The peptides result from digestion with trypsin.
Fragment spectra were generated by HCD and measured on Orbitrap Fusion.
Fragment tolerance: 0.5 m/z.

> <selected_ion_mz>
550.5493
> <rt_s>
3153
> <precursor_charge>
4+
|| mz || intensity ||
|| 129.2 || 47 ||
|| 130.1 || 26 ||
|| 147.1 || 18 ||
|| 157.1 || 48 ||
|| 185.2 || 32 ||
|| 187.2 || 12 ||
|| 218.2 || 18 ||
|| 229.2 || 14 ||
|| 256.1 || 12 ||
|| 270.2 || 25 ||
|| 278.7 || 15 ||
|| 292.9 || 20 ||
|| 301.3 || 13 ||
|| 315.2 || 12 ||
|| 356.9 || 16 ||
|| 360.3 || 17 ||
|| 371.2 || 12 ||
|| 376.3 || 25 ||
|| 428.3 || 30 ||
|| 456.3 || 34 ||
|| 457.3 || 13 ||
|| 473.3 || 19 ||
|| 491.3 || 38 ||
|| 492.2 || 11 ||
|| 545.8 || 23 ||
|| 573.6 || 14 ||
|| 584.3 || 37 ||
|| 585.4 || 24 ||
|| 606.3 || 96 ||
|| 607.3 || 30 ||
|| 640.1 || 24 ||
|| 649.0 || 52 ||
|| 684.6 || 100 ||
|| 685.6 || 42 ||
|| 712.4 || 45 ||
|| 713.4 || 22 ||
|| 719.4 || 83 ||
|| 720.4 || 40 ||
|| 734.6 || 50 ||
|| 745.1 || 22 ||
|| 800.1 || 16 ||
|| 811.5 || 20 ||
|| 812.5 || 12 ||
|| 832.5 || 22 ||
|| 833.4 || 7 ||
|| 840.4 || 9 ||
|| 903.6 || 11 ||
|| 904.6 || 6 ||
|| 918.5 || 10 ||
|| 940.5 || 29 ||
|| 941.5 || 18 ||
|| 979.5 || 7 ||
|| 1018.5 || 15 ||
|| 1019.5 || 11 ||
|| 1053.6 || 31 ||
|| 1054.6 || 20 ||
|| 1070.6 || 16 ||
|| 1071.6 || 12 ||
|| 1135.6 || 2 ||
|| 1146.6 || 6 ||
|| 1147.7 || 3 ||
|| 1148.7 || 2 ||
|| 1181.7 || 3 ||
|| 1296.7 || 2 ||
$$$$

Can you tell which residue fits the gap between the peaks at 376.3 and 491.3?
Difference 115.0, in line with aspartate (D) (residue mass 115.0).

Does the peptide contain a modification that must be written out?
No, nothing to report.

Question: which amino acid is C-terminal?
K, lysine.

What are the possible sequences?
RLWQQVELKDAILDDSAAK
Confidence: 99%

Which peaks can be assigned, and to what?
147.1 -> y1, 218.2 -> y2, 376.3 -> y4, 491.3 -> y5, 606.3 -> y6, 719.4 -> y7, 360.3 -> y7²⁺, 832.5 -> y8, 1018.5 -> y10, 1146.6 -> y11, 573.6 -> y11²⁺, 270.2 -> b2, 456.3 -> b3, 584.3 -> b4, 292.9 -> b4²⁺, 712.4 -> b5, 356.9 -> b5²⁺, 811.5 -> b6, 940.5 -> b7, 1053.6 -> b8, 1181.7 -> b9, 1296.7 -> b10, 649.0 -> b10²⁺, 684.6 -> b11²⁺, 473.3 -> y5-H2O, 640.1 -> b10-H2O²⁺, 428.3 -> a3, 129.2 -> a1 or y1-H2O, 903.6 -> y9 or b15-H2O²⁺, 457.3 -> b3 isotope, 492.2 -> y5 isotope, 607.3 -> y6 isotope, 713.4 -> b5 isotope, 720.4 -> y7 isotope, 812.5 -> b6 isotope, 833.4 -> y8 isotope, 941.5 -> b7 isotope, 1019.5 -> y10 isotope, 1054.6 -> b8 isotope, 1147.7 -> y11 isotope

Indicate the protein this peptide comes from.
Protein Daple (Ccdc88c, Q6VGS5), residues 840 to 858; the same sequence is also encoded elsewhere (other genes: 1).

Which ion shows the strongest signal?
Ion b11²⁺ is the peak at m/z 684.6: the first 11 residues (RLWQQVELKDA), charge 2+.

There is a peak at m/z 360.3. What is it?
m/z 360.3 is labelled y7²⁺, which refers to the last 7 residues (LDDSAAK), charge 2+.